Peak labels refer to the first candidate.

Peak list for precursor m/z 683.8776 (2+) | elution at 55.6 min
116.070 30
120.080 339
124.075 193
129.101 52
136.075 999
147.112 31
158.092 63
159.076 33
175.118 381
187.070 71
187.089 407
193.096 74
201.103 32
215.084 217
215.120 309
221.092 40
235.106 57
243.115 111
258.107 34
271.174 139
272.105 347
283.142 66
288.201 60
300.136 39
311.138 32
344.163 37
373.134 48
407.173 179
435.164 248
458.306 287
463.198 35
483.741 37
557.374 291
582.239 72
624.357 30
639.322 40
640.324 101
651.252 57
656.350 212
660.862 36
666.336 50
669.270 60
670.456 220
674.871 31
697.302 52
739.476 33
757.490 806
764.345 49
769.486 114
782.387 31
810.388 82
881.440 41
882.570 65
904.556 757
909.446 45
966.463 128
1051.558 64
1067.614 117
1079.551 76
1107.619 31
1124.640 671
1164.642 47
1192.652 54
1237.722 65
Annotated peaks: -
Top hit: no reliable match
Neutral mass: 1365.741 Da

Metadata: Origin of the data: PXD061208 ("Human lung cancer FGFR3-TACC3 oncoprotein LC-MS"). The sample was obtained from Homo sapiens. The sample: strain: A549; material: cell lysate immunoprecipitate; extract: anti-FLAG immunoprecipitation. Digestion: trypsin. Which instrument and fragmentation? Orbitrap Exploris 480 and HCD.